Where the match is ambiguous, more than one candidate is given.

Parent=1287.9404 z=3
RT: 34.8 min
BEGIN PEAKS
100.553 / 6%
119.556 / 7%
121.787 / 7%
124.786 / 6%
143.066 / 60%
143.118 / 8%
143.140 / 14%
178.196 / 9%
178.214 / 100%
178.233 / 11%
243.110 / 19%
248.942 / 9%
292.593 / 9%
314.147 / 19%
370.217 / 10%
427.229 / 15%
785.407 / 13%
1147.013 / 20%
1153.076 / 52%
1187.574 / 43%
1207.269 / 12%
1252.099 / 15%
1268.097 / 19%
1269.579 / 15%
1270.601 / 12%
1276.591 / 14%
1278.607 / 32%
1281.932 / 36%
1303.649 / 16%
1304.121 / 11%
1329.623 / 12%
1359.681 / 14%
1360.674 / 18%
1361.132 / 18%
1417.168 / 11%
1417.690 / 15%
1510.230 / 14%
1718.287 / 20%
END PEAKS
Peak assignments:
- 1187.574: y11
- 1359.681: y13 +TA
- 785.407: y15++ +PI
- 1153.076: y23++
- 1268.097: y25++ +DD
- 1303.649: y26++ +A
- 1360.674: y27++ +N
- 1417.168: y28++ +L
- 1510.230: y30++ +GE
- 1718.287: y34++
- 243.110: b2 +NQ
- 314.147: b3 +A
- 427.229: b4 +L
- 1147.013: b23++
- 1252.099: b25++ +PI
- 1329.623: b27-NH3++
- 1281.932: prec-H2O+++
- 1417.690: y28++ 13C
Top candidate: NQALNSTNGELNADDPTAGHSNAPITAPAEVEVADETK - 90%
PTMs: none
Calculated monoisotopic mass: 3860.7937 Da
Error: +1.5 ppm
Intensity explained: 50%
Bonds covered: 12 of 37
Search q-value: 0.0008
Precursor neutral mass: 3860.799 Da

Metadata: The sample: run type: standard; material: synthetic tryptic peptide pool. Instrument: Orbitrap Fusion ETD (fragmentation by HCD). Material: synthetic peptides.